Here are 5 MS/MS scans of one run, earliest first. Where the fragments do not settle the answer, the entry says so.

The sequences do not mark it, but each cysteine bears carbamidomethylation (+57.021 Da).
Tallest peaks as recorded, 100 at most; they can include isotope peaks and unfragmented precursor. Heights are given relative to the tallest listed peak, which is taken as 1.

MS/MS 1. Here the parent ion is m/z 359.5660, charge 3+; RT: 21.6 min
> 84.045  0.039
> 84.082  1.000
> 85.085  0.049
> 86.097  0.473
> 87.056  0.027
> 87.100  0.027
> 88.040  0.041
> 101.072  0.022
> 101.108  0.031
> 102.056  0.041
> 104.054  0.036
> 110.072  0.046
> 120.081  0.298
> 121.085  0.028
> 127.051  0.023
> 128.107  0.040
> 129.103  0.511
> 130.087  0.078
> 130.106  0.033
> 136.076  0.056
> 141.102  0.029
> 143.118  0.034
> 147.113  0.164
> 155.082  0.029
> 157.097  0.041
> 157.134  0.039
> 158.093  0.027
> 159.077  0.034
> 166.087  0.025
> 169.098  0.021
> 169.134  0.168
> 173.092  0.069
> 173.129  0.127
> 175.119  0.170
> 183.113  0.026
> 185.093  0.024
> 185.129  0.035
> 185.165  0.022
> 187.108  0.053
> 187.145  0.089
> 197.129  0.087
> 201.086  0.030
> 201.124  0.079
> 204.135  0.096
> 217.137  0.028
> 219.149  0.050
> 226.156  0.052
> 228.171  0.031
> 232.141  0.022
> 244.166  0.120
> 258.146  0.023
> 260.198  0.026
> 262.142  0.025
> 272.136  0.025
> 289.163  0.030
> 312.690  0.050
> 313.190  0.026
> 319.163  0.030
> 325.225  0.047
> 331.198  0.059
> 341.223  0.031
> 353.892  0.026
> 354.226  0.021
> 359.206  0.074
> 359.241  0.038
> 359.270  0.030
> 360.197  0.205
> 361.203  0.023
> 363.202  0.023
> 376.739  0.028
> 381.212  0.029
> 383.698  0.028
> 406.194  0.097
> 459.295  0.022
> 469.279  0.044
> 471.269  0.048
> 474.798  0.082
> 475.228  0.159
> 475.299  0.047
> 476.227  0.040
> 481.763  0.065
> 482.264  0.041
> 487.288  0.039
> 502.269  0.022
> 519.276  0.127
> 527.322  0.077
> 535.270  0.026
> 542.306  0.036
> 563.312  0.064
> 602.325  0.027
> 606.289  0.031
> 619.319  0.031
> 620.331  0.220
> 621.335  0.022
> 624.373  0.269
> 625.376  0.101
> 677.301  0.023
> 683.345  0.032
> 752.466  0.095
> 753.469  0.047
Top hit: KPVKPPVSPK
Certainty: 99%
Elemental formula: C51H89N13O12
Precursor error: +0.7 ppm
Observed mass: 1075.676 Da
Stretches of unproven order: P6-V7
Labelled peaks:
y(1): 147.113
y(2): 244.166
y(3): 331.198
y(5): 527.322
y(6): 624.373
y(6) 2+: 312.690
y(7): 752.466
y(7) 2+: 376.739
y(9) 2+: 474.798
b(2): 226.156
b(3): 325.225
y(1)-H2O: 129.103
y(1)-NH3: 130.087
y(3)-H2O: 313.190
y(3)-H2O 2+: 157.097
a(1): 101.108
parent-NH3 3+: 353.892
Imm-K-NH3: 84.082
Imm-K-NH3 13C: 85.085
y(1)-H2O 13C: 130.106
parent-NH3 3+ 13C: 354.226
y(9) 2+ 13C: 475.299
y(6) 13C: 625.376
y(7) 13C: 753.469

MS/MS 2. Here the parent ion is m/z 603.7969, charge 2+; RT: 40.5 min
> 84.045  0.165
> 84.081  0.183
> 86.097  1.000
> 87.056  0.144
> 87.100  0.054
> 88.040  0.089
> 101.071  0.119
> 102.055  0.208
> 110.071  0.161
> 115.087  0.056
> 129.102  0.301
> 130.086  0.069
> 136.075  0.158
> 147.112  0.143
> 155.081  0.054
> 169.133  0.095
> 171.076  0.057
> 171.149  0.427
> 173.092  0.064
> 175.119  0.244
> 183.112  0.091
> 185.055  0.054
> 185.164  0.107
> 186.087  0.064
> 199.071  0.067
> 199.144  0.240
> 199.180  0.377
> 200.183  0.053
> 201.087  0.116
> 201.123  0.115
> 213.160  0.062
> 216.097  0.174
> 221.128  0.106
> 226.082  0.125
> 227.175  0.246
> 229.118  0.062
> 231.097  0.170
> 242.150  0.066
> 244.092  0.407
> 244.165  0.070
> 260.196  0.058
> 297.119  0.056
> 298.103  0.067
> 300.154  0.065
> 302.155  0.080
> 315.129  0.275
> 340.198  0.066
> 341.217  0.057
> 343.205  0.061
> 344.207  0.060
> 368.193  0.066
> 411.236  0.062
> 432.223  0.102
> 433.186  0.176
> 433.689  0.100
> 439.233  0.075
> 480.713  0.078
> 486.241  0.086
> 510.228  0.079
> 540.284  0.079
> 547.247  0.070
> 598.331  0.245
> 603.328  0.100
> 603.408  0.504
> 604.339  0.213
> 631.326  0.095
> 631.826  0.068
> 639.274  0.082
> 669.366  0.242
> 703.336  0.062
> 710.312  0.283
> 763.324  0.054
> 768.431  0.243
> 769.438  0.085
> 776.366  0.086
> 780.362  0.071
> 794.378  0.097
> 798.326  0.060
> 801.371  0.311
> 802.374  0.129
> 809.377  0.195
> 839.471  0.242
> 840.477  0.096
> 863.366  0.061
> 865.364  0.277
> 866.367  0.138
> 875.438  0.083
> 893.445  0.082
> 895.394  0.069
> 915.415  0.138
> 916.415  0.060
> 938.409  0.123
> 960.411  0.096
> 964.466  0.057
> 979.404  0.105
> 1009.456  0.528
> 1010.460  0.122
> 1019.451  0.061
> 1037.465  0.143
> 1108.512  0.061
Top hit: LLNPEEM(ox)TSR isolated at M+1
Certainty: 80%
Observed mass: 1205.579 Da (M+1 peak)
Labelled peaks:
y(1): 175.119
y(4): 510.228
y(5): 639.274
y(7): 865.364
y(7) 2+: 433.186
y(8): 979.404
b(2): 227.175
b(3): 341.217
y(7)-CH4SO: 801.371
y(8)-CH4SO: 915.415
a(2): 199.180
Imm-E-H2O: 84.045
Imm-L/I: 86.097
Imm-N: 87.056
Imm-E: 102.055
Imm-L/I 13C: 87.100
a(2) 13C: 200.183
y(7) 2+ 13C: 433.689
y(7)-CH4SO 13C: 802.374
y(7) 13C: 866.367
y(8)-CH4SO 13C: 916.415

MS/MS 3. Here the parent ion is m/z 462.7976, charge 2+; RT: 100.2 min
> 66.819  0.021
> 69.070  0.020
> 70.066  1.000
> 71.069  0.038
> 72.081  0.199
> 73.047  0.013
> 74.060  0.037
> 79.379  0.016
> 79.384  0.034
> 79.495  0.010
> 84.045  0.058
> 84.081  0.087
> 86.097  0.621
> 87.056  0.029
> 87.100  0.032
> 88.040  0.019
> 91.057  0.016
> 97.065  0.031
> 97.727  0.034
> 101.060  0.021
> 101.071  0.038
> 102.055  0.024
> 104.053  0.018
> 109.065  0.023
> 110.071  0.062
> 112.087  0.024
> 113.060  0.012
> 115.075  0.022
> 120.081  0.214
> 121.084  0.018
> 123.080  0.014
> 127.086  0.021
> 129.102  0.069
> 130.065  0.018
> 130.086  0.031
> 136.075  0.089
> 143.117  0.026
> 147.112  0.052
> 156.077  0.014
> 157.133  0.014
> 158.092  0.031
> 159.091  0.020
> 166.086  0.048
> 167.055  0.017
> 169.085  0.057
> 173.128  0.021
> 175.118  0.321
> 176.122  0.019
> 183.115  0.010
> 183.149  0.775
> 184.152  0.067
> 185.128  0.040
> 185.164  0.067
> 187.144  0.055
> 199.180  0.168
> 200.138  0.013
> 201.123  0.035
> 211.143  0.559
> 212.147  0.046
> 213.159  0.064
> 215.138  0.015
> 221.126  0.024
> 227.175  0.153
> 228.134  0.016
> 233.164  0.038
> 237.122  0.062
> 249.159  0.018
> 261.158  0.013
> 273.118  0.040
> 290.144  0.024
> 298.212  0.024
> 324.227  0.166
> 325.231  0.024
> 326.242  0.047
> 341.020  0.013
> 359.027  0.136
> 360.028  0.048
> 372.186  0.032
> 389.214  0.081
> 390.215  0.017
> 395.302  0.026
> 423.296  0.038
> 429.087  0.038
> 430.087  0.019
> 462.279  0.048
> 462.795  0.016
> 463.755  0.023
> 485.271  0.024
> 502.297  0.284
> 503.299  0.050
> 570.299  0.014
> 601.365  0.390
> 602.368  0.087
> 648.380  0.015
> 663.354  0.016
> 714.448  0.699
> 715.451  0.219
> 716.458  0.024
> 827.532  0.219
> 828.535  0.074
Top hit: PLLVLVDR
Certainty: 99%
Elemental formula: C43H77N11O11
Precursor error: +0.3 ppm
Observed mass: 923.581 Da
Stretches of unproven order: none
Labelled peaks:
y(1): 175.118
y(2): 290.144
y(3): 389.214
y(4): 502.297
y(5): 601.365
y(6): 714.448
y(7): 827.532
b(2): 211.143
b(3): 324.227
b(4): 423.296
y(1)-NH3: 158.092
y(2)-NH3: 273.118
y(3)-NH3: 372.186
y(4)-NH3: 485.271
a(2): 183.149
a(4): 395.302
parent 2+: 462.795
int. LV-CO: 185.164
int. LL-CO: 199.180
int. LV: 213.159
int. LL: 227.175
int. LLV: 326.242
Imm-P: 70.066
Imm-V: 72.081
Imm-L/I: 86.097
Imm-D: 88.040
Imm-R-NH3: 112.087
Imm-P 13C: 71.069
Imm-L/I 13C: 87.100
y(1) 13C: 176.122
a(2) 13C: 184.152
b(2) 13C: 212.147
b(3) 13C: 325.231
y(3) 13C: 390.215
y(4) 13C: 503.299
y(5) 13C: 602.368
y(6) 13C: 715.451
y(6) 13C2: 716.458
y(7) 13C: 828.535

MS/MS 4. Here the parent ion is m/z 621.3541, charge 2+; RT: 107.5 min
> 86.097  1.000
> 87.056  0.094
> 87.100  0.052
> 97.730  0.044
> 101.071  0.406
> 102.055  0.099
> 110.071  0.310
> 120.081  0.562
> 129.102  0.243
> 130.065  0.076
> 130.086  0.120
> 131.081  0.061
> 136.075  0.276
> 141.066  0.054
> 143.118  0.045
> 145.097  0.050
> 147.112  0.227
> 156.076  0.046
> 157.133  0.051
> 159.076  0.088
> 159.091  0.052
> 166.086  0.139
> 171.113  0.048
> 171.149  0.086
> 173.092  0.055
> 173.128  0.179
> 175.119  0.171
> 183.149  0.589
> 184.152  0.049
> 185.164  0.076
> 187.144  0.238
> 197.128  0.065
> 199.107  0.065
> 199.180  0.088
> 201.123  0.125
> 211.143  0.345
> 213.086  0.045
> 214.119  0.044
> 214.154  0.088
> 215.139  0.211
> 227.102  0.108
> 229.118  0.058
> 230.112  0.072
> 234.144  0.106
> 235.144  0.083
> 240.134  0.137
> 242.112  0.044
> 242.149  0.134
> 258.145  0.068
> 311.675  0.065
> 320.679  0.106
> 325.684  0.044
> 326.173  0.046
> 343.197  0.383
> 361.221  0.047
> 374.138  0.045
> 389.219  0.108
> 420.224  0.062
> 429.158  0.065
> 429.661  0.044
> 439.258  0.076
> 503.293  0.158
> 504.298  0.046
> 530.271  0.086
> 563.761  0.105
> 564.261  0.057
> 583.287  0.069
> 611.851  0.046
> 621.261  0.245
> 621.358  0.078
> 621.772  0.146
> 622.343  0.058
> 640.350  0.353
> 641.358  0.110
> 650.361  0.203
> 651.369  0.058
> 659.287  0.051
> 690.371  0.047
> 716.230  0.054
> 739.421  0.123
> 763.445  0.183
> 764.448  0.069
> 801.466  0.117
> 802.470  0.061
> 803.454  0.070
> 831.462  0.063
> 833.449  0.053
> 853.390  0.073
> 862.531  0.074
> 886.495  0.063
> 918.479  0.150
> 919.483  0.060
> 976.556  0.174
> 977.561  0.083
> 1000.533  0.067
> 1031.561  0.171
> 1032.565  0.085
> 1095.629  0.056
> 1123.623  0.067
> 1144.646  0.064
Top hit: PLIDIETEALK
Certainty: 98%
Elemental formula: C56H96N12O19
Precursor error: +1.8 ppm
Observed mass: 1240.694 Da
Stretches of unproven order: E6-L10
Labelled peaks:
y(1): 147.112
y(6): 690.371
y(7): 803.454
y(8): 918.479
y(9): 1031.561
y(10): 1144.646
b(2): 211.143
b(4): 439.258
y(1)-H2O: 129.102
y(1)-NH3: 130.086
a(2): 183.149
parent 2+: 621.358
Imm-L/I: 86.097
Imm-E: 102.055
Imm-L/I 13C: 87.100
a(2) 13C: 184.152
y(8) 13C: 919.483
y(9) 13C: 1032.565

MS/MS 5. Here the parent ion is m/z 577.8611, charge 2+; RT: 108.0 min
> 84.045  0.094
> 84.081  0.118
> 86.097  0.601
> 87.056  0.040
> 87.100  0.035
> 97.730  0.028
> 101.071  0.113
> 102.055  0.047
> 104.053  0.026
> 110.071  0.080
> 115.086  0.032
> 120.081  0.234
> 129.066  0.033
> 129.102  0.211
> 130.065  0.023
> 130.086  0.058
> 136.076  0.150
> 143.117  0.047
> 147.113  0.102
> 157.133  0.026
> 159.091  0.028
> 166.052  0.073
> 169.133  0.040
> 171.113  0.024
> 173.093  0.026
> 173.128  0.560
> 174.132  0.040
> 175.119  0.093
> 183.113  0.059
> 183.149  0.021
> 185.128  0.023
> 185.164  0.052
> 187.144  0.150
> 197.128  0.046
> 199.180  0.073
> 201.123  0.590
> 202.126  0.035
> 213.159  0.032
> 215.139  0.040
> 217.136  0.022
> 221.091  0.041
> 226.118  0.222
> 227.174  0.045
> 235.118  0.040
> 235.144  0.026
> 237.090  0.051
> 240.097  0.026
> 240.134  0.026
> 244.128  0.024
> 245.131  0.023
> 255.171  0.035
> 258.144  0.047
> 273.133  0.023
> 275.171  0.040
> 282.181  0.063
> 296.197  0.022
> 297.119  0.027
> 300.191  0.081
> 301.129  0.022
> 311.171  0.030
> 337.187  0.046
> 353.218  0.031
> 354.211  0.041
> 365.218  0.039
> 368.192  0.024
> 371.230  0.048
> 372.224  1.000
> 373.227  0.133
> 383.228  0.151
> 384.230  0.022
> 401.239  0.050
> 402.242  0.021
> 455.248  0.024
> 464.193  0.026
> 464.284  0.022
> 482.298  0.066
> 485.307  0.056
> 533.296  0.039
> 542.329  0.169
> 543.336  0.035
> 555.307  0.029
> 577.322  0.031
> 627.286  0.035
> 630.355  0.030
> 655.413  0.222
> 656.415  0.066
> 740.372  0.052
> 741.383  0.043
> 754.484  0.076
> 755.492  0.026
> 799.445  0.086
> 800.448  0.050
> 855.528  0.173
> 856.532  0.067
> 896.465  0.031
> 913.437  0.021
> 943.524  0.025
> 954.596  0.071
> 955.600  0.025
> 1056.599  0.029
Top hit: SLVTVLGIPQK
Certainty: 99%
Elemental formula: C53H95N13O15
Precursor error: +0.5 ppm
Observed mass: 1153.708 Da
Stretches of unproven order: S1-L2
Labelled peaks:
y(1): 147.113
y(2): 275.171
y(3): 372.224
y(4): 485.307
y(5): 542.329
y(6): 655.413
y(7): 754.484
y(8): 855.528
y(9): 954.596
b(2): 201.123
b(3): 300.191
b(4): 401.239
y(1)-H2O: 129.102
y(1)-NH3: 130.086
y(2)-NH3: 258.144
y(3)-H2O: 354.211
b(2)-H2O: 183.113
b(3)-H2O: 282.181
b(4)-H2O: 383.228
b(5)-H2O: 482.298
a(2): 173.128
int. LG-CO: 143.117
int. LG: 171.113
int. LV-CO: 185.164
int. LV: 213.159
int. PQ: 226.118
int. TVLG: 371.230
Imm-Q-NH3: 84.045
Imm-K-NH3: 84.081
Imm-L/I: 86.097
Imm-Q: 101.071
Imm-L/I 13C: 87.100
a(2) 13C: 174.132
b(2) 13C: 202.126
y(3) 13C: 373.227
b(4)-H2O 13C: 384.230
b(4) 13C: 402.242
y(5) 13C: 543.336
y(6) 13C: 656.415
y(7) 13C: 755.492
y(8) 13C: 856.532
y(9) 13C: 955.600

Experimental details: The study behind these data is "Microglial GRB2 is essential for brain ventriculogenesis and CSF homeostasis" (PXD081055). Derived from Mus musculus. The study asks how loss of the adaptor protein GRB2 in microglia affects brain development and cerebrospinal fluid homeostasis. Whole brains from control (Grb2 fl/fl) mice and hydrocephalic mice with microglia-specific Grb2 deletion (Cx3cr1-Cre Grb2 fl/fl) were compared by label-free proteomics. Whole brain lysed in RIPA, reduced, alkylated, chloroform/methanol precipitated, LysC/trypsin digested, C18 desalted; nanoLC (nanoACQUITY C18, 180 min gradient) on Q Exactive Plus, data-dependent top-20 HCD, label-free quantification. Proteins were subjected to digestion with trypsin. Instrument: Q Exactive Plus, HCD.